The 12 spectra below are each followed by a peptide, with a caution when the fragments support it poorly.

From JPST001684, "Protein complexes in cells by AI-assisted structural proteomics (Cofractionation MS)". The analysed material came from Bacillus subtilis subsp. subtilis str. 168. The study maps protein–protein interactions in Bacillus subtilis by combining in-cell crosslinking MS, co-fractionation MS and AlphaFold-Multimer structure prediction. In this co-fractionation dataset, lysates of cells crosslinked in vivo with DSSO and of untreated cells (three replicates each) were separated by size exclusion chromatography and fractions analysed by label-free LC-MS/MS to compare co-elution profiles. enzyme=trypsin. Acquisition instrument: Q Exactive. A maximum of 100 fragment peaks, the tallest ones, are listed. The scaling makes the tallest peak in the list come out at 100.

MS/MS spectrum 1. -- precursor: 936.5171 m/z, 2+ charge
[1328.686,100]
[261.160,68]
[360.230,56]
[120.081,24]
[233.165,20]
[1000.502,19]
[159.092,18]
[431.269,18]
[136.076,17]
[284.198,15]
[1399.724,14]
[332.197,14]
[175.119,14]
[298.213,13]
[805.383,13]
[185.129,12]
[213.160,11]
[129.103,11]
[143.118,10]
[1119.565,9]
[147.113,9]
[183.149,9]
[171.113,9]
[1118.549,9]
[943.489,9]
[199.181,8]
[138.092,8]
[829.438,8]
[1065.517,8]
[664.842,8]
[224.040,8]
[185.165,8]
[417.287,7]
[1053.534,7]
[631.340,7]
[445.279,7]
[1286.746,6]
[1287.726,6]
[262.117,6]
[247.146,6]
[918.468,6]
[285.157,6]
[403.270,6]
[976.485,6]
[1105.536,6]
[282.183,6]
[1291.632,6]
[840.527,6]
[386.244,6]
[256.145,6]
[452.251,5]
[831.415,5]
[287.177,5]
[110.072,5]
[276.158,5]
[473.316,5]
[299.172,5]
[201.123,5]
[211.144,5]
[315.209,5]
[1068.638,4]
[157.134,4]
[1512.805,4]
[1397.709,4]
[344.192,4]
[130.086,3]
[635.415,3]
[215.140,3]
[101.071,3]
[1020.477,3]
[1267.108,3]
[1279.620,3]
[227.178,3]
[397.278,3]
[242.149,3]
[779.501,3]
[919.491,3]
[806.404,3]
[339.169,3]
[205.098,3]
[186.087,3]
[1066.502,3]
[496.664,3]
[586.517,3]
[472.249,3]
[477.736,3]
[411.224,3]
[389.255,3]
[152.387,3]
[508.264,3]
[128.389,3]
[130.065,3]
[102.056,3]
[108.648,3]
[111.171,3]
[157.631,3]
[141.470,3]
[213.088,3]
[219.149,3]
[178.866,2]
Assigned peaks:
- y1, 147.113
- y2, 276.158
- y5, 631.340
- y6, 805.383
- y7, 918.468
- y9, 1118.549
- y11, 1328.686
- y11^2+, 664.842
- y12, 1399.724
- y13, 1512.805
- b2, 261.160
- b3, 360.230
- b4, 473.316
- y1-18, 129.103
- y1-17, 130.086
- a2, 233.165
- int. LA-28, 157.134
- int. PL-28, 183.149
- int. LA, 185.129
- int. VL-28, 185.165
- int. PL, 211.144
- int. VL, 213.160
- int. FV-28, 219.149
- int. FV, 247.146
- int. LAP, 282.183
- int. VLA, 284.198
- int. PLAE, 411.224
- immonium Q, 101.071
- immonium E, 102.056
- immonium F, 120.081
Sequences that fit:
#1 LFVLAPLAEIC[+71.0371]QQVEK (probable)
Source protein: 2-amino-4-hydroxy-6-hydroxymethyldihydropteridine pyrophosphokinase (folK, P29252)

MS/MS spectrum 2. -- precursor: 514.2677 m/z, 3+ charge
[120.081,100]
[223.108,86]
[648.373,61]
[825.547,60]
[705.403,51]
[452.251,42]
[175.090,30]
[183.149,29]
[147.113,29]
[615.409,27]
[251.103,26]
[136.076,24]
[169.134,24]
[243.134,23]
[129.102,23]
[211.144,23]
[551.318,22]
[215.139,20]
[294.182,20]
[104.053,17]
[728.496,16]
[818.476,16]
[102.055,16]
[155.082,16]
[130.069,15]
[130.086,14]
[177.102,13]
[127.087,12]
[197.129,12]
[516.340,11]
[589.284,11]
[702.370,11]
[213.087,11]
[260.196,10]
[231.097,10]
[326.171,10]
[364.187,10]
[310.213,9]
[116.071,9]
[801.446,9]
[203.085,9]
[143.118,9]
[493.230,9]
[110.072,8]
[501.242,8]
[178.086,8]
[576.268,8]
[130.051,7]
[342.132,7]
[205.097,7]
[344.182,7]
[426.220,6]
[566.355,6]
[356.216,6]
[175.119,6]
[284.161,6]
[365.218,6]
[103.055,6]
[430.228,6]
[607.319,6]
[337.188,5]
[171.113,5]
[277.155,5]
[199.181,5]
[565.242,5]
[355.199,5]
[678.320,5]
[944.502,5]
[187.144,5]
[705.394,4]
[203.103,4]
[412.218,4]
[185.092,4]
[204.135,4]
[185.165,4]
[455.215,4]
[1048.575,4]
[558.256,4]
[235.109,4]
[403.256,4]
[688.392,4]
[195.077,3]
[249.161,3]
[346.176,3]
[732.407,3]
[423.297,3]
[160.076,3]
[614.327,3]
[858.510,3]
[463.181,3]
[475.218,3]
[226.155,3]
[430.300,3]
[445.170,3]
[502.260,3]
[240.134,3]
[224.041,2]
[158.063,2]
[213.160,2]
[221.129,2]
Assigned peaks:
- y1, 147.113
- y2, 294.182
- y3, 365.218
- y4, 452.251
- y5, 551.318
- y6, 648.373
- y7, 705.394
- y8, 818.476
- y10, 1048.575
- b2, 251.103
- b3, 364.187
- b4, 493.230
- y1-18, 129.102
- y1-17, 130.086
- y2-17, 277.155
- y8-17, 801.446
- b3-18, 346.176
- b4-18, 475.218
- b5-18, 576.268
- a2, 223.108
- int. PVS, 284.161
- int. LET-18, 326.171
- int. LET, 344.182
- int. PVSA, 355.199
- immonium E, 102.055
- immonium F, 120.081
- immonium Y, 136.076
Sequences that fit:
#1 SYLETELGPVSAFK (confident)
Source protein: Putative RNase YutE (yutE, O32126)

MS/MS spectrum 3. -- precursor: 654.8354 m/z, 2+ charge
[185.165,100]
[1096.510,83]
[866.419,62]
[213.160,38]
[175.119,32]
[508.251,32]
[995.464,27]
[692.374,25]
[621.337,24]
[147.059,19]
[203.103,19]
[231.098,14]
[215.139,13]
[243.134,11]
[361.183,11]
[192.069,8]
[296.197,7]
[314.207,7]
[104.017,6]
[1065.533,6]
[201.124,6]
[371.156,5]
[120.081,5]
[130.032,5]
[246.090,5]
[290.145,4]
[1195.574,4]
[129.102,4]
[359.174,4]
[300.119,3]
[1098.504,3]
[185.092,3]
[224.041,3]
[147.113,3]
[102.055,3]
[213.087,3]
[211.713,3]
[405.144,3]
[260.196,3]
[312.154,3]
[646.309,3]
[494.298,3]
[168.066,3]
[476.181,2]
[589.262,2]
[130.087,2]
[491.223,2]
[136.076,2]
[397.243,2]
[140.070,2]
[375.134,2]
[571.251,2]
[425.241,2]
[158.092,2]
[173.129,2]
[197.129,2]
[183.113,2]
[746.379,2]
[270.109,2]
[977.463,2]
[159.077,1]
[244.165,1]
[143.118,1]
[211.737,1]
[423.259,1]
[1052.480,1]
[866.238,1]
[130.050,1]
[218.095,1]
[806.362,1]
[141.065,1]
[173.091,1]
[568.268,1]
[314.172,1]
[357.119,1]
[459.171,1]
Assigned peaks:
- y1, 175.119
- y2, 290.145
- y3, 361.183
- y4, 508.251
- y5, 621.337
- y6, 692.374
- y7, 866.419
- y8, 995.464
- y9, 1096.510
- y10, 1195.574
- b2, 213.160
- b3, 314.207
- y1-17, 158.092
- y4-17, 491.223
- b3-18, 296.197
- b4-18, 425.241
- a2, 185.165
- int. VT-28, 173.129
- int. VT-18, 183.113
- int. VT, 201.124
- int. TE-28, 203.103
- int. TE-18, 213.087
- int. C[+71.0371]A-28, 218.095
- int. TE, 231.098
- int. C[+71.0371]A, 246.090
- int. C[+71.0371]AI, 359.174
- int. EC[+71.0371]A, 375.134
- int. TEC[+71.0371], 405.144
- int. TEC[+71.0371]A, 476.181
- immonium E, 102.055
- immonium F, 120.081
Sequences that fit:
#1 LVTEC[+71.0371]AIFADR (probable)
Source protein: Endoribonuclease YloC (yloC, O34441)

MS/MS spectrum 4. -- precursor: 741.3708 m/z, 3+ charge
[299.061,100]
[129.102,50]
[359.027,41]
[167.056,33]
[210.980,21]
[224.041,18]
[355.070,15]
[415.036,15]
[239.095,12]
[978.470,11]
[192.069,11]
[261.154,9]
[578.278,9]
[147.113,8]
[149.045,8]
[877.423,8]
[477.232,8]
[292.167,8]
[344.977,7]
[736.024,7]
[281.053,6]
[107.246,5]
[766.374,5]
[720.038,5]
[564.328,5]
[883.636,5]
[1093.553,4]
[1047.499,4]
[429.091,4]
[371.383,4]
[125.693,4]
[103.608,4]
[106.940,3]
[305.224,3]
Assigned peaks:
- y1, 147.113
- y2, 261.154
- y4, 477.232
- y5, 578.278
- y8, 877.423
- y9, 978.470
- y18^2+, 1047.499
- b2, 292.167
- b13^2+, 766.374
- y1-18, 129.102
- precursor-64^3+, 720.038
Sequences that fit:
#1 KYKPHGVC[+71.0371]LM[+15.9949]TGEITSENK (probable)
Source protein: Putative transition state regulator Abh (abh, P39758)

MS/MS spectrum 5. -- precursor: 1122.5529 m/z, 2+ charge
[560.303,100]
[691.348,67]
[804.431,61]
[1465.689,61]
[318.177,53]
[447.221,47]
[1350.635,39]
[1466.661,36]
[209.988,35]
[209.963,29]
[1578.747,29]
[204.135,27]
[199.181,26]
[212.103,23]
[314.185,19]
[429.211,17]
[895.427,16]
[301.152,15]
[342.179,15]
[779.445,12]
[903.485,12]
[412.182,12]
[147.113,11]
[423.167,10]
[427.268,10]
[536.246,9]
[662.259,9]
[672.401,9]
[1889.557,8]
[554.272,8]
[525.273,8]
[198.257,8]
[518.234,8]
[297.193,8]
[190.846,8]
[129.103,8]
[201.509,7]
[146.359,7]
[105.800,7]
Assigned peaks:
- y1, 147.113
- y2, 204.135
- y3, 318.177
- y4, 447.221
- y5, 560.303
- y6, 691.348
- y7, 804.431
- y8, 903.485
- y12, 1350.635
- y13, 1465.689
- y14, 1578.747
- y16^2+, 895.427
- b9, 779.445
- y1-18, 129.103
- y3-17, 301.152
- y4-18, 429.211
- a2, 199.181
- int. PN, 212.103
Sequences that fit:
#1 LLGGGGPNIDC[+71.0371]DASVLMLENGK (probable)
Source protein: Stress response protein SCP2 (yceC, P81100)

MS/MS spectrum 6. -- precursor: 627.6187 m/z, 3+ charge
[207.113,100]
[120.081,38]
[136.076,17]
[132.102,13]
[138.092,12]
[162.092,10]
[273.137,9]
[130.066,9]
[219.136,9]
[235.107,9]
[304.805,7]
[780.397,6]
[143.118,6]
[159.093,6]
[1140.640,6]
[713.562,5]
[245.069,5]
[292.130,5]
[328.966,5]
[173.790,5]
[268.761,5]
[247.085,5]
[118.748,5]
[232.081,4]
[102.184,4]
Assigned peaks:
- b2, 292.130
- immonium Y, 136.076
Sequences that fit:
#1 QYSC[+71.0371]NPRAIYEYM[+15.9949]R (possible)

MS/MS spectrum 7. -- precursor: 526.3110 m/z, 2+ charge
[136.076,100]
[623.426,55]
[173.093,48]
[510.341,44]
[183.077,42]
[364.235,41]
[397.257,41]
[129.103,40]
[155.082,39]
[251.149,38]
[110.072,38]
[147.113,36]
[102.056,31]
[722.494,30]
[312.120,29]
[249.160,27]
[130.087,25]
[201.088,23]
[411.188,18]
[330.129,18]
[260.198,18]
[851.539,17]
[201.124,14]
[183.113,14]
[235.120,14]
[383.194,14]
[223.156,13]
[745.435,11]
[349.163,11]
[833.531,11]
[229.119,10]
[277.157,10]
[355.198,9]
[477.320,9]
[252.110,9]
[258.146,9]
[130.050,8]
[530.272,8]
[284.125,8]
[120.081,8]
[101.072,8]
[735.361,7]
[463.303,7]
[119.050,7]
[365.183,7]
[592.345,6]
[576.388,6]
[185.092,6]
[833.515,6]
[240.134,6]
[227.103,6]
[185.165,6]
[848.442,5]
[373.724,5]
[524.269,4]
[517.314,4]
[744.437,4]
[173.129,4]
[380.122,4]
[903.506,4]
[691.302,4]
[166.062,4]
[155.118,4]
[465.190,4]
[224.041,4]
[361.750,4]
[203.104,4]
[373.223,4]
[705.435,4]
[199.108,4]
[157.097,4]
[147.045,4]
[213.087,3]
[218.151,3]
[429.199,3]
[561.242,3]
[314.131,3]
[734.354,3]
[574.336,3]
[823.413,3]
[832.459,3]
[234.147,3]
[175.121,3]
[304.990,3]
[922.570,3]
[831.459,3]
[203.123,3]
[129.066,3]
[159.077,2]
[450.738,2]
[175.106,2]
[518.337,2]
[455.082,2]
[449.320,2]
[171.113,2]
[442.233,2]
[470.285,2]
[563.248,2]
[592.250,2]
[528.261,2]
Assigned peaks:
- y1, 147.113
- y2, 260.198
- y3, 397.257
- y4, 510.341
- y5, 623.426
- y6, 722.494
- y6^2+, 361.750
- y7, 851.539
- y8, 922.570
- b2, 201.088
- b3, 330.129
- b4, 429.199
- y1-18, 129.103
- y1-17, 130.087
- y7-18, 833.531
- b2-18, 183.077
- b3-18, 312.120
- b4-18, 411.188
- b5-18, 524.269
- a1, 102.056
- a2, 173.093
- int. EV-28, 201.124
- int. LH-28, 223.156
- int. EV, 229.119
- int. LH, 251.149
- int. ILH, 364.235
- int. VILH, 463.303
- int. ILHI, 477.320
- immonium H, 110.072
Sequences that fit:
#1 EAEVILHIK (confident)
Source protein: Cyclic pyranopterin monophosphate synthase (moaC, O05520)

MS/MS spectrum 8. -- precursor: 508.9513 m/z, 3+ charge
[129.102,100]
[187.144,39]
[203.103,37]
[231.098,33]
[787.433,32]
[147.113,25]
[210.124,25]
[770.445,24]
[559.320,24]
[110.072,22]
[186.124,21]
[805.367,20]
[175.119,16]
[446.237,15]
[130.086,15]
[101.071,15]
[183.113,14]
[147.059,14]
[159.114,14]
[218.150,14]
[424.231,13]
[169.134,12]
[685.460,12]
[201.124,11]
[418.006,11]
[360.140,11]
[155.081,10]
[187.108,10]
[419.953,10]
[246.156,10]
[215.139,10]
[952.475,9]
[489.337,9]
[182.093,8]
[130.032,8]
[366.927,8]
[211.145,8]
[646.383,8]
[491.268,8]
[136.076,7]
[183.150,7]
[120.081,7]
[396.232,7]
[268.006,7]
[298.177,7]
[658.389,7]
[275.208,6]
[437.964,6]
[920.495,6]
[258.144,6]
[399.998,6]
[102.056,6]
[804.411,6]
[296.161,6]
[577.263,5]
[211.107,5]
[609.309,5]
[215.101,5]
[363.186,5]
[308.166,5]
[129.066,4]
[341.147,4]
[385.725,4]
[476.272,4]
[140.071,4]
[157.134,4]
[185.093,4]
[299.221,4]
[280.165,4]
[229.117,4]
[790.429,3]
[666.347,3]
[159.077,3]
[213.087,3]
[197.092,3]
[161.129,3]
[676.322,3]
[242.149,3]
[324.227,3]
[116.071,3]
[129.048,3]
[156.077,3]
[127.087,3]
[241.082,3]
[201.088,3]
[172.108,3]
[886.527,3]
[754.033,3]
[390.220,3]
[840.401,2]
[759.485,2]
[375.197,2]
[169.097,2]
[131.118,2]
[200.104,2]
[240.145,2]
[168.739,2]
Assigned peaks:
- y1, 147.113
- y2, 275.208
- y4, 489.337
- y6, 685.460
- b5, 609.309
- b6, 666.347
- b7, 840.401
- y1-18, 129.102
- y1-17, 130.086
- b5-18^2+, 296.161
- immonium Q, 101.071
- immonium H, 110.072
Sequences that fit:
#1 LMHQVGC[+71.0371]PVTIKK (probable)
Source protein: Homoserine dehydrogenase (hom, P19582)

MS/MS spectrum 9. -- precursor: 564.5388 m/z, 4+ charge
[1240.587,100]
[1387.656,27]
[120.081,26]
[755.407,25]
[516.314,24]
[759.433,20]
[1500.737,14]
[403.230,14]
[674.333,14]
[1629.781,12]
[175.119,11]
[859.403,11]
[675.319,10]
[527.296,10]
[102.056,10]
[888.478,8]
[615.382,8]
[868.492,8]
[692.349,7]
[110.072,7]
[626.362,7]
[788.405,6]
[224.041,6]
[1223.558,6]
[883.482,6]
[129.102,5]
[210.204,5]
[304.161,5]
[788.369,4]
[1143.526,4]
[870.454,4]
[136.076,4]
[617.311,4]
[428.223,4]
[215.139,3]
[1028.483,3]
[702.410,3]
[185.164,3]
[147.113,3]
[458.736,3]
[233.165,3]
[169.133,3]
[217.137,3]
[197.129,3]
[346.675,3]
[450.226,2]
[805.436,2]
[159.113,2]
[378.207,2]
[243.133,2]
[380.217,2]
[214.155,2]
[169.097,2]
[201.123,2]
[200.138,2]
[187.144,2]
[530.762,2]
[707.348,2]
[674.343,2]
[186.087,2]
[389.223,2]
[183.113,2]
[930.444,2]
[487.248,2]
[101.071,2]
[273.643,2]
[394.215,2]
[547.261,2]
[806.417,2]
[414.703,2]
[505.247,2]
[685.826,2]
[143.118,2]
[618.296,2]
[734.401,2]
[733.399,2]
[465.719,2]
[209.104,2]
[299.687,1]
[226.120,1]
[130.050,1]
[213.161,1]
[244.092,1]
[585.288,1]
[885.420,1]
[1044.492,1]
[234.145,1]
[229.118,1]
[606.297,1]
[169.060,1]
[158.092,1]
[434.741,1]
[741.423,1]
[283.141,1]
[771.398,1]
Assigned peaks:
- y1, 175.119
- y4, 585.288
- y9, 1143.526
- y10, 1240.587
- y11, 1387.656
- y12, 1500.737
- y13, 1629.781
- b4, 428.223
- b5, 527.296
- b6, 626.362
- b7, 755.407
- b7^2+, 378.207
- b8, 868.492
- b8^2+, 434.741
- b14^2+, 771.398
- y1-17, 158.092
- y10-17, 1223.558
- y11-17^2+, 685.826
- b2-17^2+, 120.081
- int. PA, 169.097
- int. VE-28, 201.123
- int. EI-28, 215.139
- int. VE, 229.118
- int. EI, 243.133
- immonium E, 102.056
- immonium H, 110.072
Sequences that fit:
#1 VRGDVVEIFPASRDEHC[+71.0371]VR (probable)
Source protein: UvrABC system protein B (uvrB, P37954)

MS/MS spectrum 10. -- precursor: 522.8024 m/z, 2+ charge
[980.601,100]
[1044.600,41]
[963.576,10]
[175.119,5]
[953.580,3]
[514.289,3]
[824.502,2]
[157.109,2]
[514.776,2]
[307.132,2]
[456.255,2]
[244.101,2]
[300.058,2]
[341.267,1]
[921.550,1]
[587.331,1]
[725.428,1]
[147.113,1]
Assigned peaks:
- y1, 175.119
- b5, 587.331
- y1-18, 157.109
- y7-64, 725.428
- y8-64, 824.502
- a3, 341.267
- precursor-17^2+, 514.289
- precursor, 1044.600
Sequences that fit:
#1 RVIAM[+15.9949]PSVR (probable)
Source protein: Dihydrolipoyllysine-residue acetyltransferase component of pyruvate dehydrogenase complex (pdhC, P21883)

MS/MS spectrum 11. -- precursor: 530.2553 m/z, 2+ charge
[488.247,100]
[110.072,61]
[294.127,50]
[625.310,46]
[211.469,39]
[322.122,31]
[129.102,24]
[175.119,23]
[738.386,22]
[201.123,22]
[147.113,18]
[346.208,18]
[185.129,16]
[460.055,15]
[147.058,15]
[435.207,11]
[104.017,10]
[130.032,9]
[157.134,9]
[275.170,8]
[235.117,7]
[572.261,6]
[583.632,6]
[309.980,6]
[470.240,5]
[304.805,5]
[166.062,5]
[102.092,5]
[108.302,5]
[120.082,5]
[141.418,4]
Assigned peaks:
- y1, 175.119
- y4, 488.247
- y5, 625.310
- y6, 738.386
- b2, 322.122
- b3, 435.207
- b4, 572.261
- y4-18, 470.240
- a1, 147.058
- a2, 294.127
- int. HP, 235.117
- immonium H, 110.072
- immonium F, 120.082
Sequences that fit:
#1 C[+71.0371]FIHPSER (probable)
Source protein: Uncharacterized protein YitL (yitL, O06747)

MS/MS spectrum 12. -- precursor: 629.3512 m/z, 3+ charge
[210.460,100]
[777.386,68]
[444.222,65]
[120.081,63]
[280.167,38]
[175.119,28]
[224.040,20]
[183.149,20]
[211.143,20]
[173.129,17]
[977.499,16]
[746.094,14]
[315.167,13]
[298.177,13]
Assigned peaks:
- y1, 175.119
- y4, 444.222
- y7, 777.386
- y9, 977.499
- b3, 315.167
- int. IP-28, 183.149
- int. IP, 211.143
- int. PLS-18, 280.167
- int. PLS, 298.177
- immonium F, 120.081
Sequences that fit:
#1 VSQLTGIPLSIFSVGPDR (probable)
Source protein: Adenylosuccinate synthetase (purA, P29726)